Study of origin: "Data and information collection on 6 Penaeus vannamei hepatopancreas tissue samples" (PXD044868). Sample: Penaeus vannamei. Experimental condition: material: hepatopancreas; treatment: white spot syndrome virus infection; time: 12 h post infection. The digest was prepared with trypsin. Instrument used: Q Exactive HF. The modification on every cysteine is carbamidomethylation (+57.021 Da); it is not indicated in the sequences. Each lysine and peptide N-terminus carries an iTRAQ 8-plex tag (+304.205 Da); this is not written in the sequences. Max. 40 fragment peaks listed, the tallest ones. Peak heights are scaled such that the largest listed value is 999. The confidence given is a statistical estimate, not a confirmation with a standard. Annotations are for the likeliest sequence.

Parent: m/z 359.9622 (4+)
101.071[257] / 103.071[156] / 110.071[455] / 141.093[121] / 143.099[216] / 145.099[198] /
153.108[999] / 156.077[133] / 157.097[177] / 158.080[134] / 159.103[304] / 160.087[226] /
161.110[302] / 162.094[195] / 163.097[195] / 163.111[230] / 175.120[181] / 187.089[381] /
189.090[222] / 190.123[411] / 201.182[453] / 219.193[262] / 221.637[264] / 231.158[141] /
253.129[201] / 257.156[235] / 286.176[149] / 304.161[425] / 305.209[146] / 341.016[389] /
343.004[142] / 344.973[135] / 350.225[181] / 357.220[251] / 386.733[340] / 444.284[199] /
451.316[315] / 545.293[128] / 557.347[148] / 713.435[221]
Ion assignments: 451.316 y1 | 221.637 b1^2 | 257.156 b2^2 | 110.071 immonium H
ID: HAVSEGTK [0.90]
Chemical formula: C48[13C]14H105N17[15N]2O19 | Theoretical neutral mass: 1435.8245 Da | Cleavages seen: 3 of 7 | Observed mass: 1435.820 Da | Residues whose order the peaks leave open: V3-T7